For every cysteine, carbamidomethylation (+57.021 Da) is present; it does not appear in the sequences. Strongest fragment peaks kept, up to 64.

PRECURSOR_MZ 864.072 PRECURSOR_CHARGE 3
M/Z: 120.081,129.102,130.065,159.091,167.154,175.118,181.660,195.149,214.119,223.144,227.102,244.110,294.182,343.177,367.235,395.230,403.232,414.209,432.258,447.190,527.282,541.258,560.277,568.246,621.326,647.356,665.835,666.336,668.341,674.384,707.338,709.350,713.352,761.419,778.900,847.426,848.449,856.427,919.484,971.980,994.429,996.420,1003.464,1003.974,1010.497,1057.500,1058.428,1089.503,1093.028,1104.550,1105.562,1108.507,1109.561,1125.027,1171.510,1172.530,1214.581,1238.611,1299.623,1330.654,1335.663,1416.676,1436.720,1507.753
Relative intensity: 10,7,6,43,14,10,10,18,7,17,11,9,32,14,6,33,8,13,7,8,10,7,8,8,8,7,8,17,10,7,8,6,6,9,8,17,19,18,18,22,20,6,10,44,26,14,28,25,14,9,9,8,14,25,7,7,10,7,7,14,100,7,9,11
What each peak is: 175.12 y1; 1058.43 y8; 1171.51 y9; 1299.62 y10; 1003.46 y16^2; 343.18 b3; 414.21 b4; 994.43 y8-64; 568.25 b6-17; 1003.97 b18-18^2; 129.10 a2; 447.19 int. PSFD; 707.34 int. PSFDLF; 120.08 immonium F; 159.09 immonium W
Rank 1: VGWAGNPSFDLFKLPEEHDEM(ox)R (0.90)
PTMs: oxidation on M21; Calculated mass: 2589.1958 Da; Intensity explained: 25%; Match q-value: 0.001; Protein match: Probable acyl-CoA dehydrogenase FadE25 (fadE25, P9WQG1); Protein positions: 2-23; Organism: Mycobacterium tuberculosis; Observed mass: 2589.194 Da; Order not fixed by the main ion series: V1-W3, G5-N6, P7-F12, P15-M21
Likely also present: AAAAELADWM(ox)QSPEGQASSLESIGR, 3+, precursor 864.41. Ions: 214.12 b3; 432.26 y4; 527.28 b6; 674.38 y6; 713.35 b8; 761.42 y7; 848.45 y8; 919.48 y9; 1330.65 y13

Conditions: The specimen is from Mycobacterium tuberculosis H37Rv. Proteins were cut into peptides with trypsin. The instrument used was Orbitrap Eclipse.